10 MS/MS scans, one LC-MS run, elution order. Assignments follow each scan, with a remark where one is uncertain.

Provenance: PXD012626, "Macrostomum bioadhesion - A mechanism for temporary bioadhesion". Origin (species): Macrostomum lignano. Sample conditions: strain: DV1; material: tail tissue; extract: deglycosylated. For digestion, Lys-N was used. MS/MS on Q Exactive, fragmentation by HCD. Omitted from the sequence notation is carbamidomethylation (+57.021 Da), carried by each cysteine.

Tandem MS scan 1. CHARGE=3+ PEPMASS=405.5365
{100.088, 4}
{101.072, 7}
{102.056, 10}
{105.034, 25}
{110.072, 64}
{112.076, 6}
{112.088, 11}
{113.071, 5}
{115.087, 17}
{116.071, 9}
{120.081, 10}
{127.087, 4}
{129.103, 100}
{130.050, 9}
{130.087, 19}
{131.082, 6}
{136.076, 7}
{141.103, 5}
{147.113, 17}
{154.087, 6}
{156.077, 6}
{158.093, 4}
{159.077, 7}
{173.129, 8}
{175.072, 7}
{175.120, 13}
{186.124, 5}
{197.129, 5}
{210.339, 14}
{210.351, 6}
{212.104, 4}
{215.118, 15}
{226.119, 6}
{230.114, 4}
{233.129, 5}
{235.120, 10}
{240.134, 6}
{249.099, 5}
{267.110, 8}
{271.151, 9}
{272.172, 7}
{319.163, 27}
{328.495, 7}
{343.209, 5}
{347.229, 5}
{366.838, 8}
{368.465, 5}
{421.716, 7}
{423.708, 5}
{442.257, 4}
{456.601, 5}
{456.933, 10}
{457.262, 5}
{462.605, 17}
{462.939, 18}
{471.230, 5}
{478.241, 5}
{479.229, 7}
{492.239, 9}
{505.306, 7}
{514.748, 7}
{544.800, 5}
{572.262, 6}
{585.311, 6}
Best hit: unknown
Measured neutral mass: 1213.588 Da

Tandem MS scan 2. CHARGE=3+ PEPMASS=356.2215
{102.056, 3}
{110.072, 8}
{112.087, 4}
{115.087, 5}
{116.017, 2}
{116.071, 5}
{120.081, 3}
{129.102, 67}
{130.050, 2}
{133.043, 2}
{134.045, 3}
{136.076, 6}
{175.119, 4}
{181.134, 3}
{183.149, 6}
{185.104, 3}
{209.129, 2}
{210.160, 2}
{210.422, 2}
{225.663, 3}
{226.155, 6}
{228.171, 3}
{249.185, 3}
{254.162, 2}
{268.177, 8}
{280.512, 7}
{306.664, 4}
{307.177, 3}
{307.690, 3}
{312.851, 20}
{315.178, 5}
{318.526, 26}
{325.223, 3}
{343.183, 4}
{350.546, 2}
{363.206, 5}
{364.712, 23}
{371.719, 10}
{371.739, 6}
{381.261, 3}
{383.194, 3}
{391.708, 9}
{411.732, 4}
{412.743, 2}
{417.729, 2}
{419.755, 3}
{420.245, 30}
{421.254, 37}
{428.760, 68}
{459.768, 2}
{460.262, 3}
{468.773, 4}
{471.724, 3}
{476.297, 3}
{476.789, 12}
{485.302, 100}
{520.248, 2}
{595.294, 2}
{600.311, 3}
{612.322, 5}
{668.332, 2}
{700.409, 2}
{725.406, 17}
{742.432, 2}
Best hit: PKVPRRSNL - highly likely, 85%
Intensity explained: 34% | Measured neutral mass: 1065.643 Da
Marked peaks:
y6: 742.43
y6 2+: 371.72
y7 2+: 421.25
y8 2+: 485.30
b2: 226.16
b3: 325.22
y6-NH3: 725.41
y6-NH3 2+: 363.21
y7-NH3 2+: 412.74
y8-H2O 2+: 476.30
y8-NH3 2+: 476.79
b2-NH3: 209.13
b8-NH3 2+: 459.77
prec-NH3 3+: 350.55
imm(R-NH3): 112.09

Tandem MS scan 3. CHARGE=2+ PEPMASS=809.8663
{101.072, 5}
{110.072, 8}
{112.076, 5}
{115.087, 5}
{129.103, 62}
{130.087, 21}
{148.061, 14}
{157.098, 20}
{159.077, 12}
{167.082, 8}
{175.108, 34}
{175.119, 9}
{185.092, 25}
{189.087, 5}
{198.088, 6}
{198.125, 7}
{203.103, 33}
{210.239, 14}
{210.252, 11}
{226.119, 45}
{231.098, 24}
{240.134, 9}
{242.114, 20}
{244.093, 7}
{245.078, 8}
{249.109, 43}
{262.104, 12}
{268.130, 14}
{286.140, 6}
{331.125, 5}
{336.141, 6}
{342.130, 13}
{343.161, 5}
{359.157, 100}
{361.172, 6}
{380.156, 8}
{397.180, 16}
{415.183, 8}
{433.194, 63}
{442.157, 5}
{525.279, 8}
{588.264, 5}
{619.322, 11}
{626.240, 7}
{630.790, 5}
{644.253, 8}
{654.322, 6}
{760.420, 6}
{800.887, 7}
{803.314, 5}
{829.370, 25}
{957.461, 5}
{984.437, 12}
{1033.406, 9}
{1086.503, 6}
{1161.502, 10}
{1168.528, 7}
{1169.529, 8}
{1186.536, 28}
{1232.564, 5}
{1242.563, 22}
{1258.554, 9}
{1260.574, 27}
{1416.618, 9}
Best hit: KGGSDENDTEKVPQD - highly likely, 90%
Intensity explained: 28% | Taxon: Macrostomum lignano | Measured neutral mass: 1617.718 Da
Marked peaks:
y2: 262.10
y3: 359.16
b8: 803.31
b10: 1033.41
b11: 1161.50
b12: 1260.57
b12 2+: 630.79
y2-H2O: 244.09
y2-NH3: 245.08
y3-NH3: 342.13
b3-NH3: 226.12
b7-NH3 2+: 336.14
b12-H2O: 1242.56
int NDT: 331.13
imm(Q): 101.07

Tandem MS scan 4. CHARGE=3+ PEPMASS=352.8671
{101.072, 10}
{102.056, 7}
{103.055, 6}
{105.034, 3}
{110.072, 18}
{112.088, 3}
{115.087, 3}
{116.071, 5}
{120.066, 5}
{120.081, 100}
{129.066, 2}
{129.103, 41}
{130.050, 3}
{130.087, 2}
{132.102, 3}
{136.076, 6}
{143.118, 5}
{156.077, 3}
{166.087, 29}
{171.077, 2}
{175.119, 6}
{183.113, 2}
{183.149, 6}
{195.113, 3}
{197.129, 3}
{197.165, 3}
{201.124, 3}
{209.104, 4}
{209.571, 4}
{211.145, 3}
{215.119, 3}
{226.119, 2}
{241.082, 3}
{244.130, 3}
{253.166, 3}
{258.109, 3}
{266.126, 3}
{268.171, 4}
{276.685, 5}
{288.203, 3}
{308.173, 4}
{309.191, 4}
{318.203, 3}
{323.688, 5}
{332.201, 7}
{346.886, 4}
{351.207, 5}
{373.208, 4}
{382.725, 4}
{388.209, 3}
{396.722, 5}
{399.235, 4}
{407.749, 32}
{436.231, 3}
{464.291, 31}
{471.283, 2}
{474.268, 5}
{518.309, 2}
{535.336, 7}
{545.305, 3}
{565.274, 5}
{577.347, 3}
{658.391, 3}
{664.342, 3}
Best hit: KVVAHQEVF - highly likely, 85%
Intensity explained: 44% | Measured neutral mass: 1055.579 Da
Marked peaks:
y1: 166.09
b5: 535.34
b5 2+: 268.17
b6 2+: 332.20
b7 2+: 396.72
b2-NH3: 211.15
b5-NH3: 518.31
b6-NH3 2+: 323.69
b7-NH3 2+: 388.21
int VAH: 308.17
int VAHQ: 436.23
imm(Q): 101.07
imm(E): 102.06
imm(H): 110.07
imm(F): 120.08

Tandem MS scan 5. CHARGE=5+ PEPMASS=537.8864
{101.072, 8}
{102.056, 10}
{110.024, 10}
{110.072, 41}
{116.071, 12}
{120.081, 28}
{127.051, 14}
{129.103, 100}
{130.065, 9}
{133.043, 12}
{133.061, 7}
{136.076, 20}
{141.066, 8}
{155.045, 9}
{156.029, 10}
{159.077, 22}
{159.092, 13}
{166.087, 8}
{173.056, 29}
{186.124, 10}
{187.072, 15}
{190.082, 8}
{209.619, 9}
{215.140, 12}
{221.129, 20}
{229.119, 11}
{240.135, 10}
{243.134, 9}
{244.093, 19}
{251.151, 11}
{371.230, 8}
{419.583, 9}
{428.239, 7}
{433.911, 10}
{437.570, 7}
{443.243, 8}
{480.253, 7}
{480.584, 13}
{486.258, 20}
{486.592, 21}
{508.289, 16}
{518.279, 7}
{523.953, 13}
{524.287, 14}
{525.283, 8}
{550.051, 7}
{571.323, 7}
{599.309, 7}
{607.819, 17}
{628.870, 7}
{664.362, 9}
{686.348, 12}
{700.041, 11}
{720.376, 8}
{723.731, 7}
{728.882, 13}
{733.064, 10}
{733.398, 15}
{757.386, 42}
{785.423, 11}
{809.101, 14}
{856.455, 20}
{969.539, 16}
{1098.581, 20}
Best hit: no peptide assigned
Measured neutral mass: 2684.396 Da

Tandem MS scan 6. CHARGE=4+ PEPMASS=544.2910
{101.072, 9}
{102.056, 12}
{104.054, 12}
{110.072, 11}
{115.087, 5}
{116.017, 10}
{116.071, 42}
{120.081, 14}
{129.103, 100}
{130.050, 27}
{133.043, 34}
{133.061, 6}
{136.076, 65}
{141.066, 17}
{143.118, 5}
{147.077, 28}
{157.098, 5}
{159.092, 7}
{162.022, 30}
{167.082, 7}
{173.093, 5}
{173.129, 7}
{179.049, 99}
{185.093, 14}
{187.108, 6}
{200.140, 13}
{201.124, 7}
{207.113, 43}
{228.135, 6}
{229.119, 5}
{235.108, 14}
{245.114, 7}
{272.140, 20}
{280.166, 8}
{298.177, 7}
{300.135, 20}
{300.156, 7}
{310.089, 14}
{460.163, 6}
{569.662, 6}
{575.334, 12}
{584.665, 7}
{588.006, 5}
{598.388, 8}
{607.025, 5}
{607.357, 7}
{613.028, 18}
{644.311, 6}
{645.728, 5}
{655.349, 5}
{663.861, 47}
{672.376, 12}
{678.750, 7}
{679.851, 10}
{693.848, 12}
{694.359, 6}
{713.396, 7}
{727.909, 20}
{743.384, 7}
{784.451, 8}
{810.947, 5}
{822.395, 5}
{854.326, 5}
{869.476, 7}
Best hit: not identified
Measured neutral mass: 2173.135 Da

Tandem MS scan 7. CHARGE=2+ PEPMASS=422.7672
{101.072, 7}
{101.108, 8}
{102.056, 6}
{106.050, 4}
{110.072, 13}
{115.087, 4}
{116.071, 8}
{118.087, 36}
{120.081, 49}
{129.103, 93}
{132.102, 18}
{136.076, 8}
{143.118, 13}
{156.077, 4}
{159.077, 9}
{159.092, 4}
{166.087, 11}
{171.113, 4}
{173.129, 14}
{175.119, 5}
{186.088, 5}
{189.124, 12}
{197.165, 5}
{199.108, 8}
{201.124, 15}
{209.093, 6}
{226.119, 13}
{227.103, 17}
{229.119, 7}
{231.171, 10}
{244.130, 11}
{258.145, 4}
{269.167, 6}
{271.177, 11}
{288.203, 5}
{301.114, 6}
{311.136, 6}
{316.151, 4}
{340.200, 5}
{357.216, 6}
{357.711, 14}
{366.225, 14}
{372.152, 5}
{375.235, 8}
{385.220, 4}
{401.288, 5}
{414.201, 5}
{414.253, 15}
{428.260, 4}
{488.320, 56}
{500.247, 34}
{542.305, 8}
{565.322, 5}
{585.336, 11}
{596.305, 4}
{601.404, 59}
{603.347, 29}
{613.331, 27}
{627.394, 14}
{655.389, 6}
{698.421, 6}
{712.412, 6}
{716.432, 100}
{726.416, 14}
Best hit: KDISIRL - almost certain, 98%
Intensity explained: 36% | Measured neutral mass: 843.520 Da
Marked peaks:
y1: 132.10
y2: 288.20
y3: 401.29
y4: 488.32
y5: 601.40
y6: 716.43
b2: 244.13
b3: 357.22
y2-NH3: 271.18
y6-H2O: 698.42
b2-H2O: 226.12
b2-NH3: 227.10
a1: 101.11
prec-NH3 2+: 414.25
int DIS: 316.15

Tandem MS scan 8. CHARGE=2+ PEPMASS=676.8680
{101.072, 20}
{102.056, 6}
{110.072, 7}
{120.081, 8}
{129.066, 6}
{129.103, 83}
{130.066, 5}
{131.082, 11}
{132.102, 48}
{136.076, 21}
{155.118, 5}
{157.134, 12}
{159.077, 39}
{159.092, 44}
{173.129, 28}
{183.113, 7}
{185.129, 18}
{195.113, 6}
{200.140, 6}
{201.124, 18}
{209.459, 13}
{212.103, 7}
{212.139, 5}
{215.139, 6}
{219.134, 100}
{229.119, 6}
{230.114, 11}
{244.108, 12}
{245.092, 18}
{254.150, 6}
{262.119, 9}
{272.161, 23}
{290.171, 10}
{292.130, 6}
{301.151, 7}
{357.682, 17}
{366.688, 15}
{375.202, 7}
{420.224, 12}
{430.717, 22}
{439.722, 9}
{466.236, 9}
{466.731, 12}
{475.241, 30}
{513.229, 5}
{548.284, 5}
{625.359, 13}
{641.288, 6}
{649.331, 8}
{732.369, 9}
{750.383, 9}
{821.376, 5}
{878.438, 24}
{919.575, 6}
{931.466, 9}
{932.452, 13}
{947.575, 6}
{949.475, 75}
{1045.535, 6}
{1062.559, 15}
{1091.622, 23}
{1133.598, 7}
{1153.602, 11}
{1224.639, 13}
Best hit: no peptide assigned
Measured neutral mass: 1351.721 Da
Several fragments fit a peptide of similar m/z: KYQQTTQALASL, 2+, precursor 676.37. Ions: y1 132.10, y2 219.13, y3 290.17, b3 420.22, b4 548.28, b5 649.33, b6 750.38, b7 878.44, b8 949.48, b9 1062.56, b10 1133.60

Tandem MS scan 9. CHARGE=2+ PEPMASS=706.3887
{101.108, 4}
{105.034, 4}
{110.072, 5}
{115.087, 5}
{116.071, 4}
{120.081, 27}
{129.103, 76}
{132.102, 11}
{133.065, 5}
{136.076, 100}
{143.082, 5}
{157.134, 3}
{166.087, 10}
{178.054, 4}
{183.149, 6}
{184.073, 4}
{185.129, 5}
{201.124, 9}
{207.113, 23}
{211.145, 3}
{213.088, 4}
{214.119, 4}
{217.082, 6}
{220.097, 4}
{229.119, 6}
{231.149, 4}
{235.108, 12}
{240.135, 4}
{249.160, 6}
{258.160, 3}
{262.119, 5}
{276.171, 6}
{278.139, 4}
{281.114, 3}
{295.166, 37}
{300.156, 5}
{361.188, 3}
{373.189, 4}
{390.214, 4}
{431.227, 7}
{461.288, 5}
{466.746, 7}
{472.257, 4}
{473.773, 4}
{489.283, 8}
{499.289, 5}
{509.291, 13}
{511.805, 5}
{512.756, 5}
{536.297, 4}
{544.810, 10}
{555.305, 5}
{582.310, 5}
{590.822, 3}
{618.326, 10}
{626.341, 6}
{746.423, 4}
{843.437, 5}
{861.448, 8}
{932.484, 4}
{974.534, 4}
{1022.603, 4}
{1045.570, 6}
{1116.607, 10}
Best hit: no confident match
Measured neutral mass: 1410.763 Da
Several fragments fit a peptide of similar m/z: KFNVEKDIAAYI, 2+, precursor 705.89. Ions: y1 132.10, b2 276.17, y2 295.17, b3 390.21, b4 489.28, b5 618.33, b6 746.42, b7 861.45, b8 974.53, b9 1045.57, b10 1116.61

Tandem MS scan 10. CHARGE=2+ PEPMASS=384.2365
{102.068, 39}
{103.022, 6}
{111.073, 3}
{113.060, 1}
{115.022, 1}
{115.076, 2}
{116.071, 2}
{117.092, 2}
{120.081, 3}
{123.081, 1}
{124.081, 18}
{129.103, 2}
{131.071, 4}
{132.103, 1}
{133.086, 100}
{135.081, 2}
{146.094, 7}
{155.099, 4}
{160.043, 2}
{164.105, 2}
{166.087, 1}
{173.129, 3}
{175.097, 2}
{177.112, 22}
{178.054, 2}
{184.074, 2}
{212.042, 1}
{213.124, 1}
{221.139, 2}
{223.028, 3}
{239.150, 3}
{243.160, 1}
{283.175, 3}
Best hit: none found
Measured neutral mass: 766.458 Da